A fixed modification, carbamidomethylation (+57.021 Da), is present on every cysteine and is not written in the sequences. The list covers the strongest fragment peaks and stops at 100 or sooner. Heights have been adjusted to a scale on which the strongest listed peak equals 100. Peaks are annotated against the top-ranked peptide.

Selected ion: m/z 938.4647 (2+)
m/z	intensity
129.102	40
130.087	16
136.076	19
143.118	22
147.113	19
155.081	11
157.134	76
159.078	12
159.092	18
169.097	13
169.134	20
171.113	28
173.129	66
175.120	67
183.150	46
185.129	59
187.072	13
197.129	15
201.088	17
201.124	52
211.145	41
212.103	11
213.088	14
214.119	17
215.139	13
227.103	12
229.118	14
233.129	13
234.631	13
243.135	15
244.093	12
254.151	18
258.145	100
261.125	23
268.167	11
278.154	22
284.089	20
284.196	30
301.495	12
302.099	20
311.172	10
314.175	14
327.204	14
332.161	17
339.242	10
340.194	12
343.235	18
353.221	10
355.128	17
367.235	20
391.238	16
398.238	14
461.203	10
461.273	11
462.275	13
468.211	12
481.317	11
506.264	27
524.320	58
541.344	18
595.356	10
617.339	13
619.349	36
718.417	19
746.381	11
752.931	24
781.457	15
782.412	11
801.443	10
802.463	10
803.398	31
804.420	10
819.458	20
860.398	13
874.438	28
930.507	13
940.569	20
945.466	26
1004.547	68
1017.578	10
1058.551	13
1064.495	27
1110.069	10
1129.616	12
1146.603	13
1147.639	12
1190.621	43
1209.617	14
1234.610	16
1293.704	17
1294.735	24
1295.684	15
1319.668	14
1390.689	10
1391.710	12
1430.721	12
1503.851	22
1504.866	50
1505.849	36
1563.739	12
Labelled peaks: 147.11 y(1) +K | 278.15 y(2) +M | 391.24 y(3) +L | 506.26 y(4) +D | 619.35 y(5) +L | 718.42 y(6) +V | 819.46 y(7) +T | 1004.55 y(9) +GQ | 1190.62 y(10) +W | 1319.67 y(11) +E | 1390.69 y(12) +A | 185.13 b(2) +AL | 314.18 b(3) +E | 129.10 y(1)-H2O | 130.09 y(1)-NH3 | 261.13 y(2)-NH3 | 930.51 y(8)-NH3 | 468.21 b(5)-H2O | 157.13 a(2) | 244.09 internal GDA | 284.09 internal EGD-H2O | 302.10 internal EGD | 159.09 W immonium
Proposed peptide: ALEGDAEWGQTVLDLMK
Estimated probability: 0.99
Competing matches: none close
Formula: C82H130N20O28S
Mass error: +3.4 ppm
Intensity explained: 28%
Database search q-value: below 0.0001
Neutral mass: 1874.915 Da
Order not fixed by the main ion series: A1-L2, G4-D5, G9-Q10

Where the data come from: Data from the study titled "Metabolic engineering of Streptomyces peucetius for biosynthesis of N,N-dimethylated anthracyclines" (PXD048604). Species: Streptomyces peucetius subsp. caesius. Enzymatic digestion was performed using trypsin. How were the spectra acquired? On Q Exactive HF, using HCD.